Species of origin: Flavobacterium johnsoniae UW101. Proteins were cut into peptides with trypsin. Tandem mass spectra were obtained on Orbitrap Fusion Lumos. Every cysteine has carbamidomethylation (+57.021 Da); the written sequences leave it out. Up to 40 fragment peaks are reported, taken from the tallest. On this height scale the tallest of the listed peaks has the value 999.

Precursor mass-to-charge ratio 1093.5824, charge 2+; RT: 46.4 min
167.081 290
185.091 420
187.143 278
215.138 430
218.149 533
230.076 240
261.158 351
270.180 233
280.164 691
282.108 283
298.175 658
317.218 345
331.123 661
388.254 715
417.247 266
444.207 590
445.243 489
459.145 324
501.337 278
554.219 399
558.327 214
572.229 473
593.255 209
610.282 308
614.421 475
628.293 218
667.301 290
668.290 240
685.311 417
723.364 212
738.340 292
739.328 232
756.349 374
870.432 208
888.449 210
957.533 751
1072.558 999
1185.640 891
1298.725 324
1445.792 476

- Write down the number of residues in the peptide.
  It contains 21 residues.

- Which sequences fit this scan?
  #1 ITNDPSIFILN[+0.9840]GNGDLLAVAK | very high

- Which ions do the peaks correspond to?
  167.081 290 int PS-H2O
185.091 420 int PS
187.143 278 a(2)
215.138 430 b(2)
218.149 533 y(2)
230.076 240 int ND
261.158 351 int IF
270.180 233 ?
280.164 691 int PSI-H2O
282.108 283 ?
298.175 658 int PSI
317.218 345 y(3)
331.123 661 int TND
388.254 715 y(4)
417.247 266 ?
444.207 590 b(4)
445.243 489 int PSIF
459.145 324 ?
501.337 278 y(5)
554.219 399 ?
558.327 214 int PSIFI
572.229 473 ?
593.255 209 ?
610.282 308 b(6)-H2O
614.421 475 y(6)
628.293 218 b(6)
667.301 290 ?
668.290 240 ?
685.311 417 ?
723.364 212 b(7)-H2O
738.340 292 ?
739.328 232 ?
756.349 374 ?
870.432 208 b(8)-H2O
888.449 210 b(8)
957.533 751 y(10)
1072.558 999 y(11)
1185.640 891 y(12)
1298.725 324 y(13)
1445.792 476 y(14)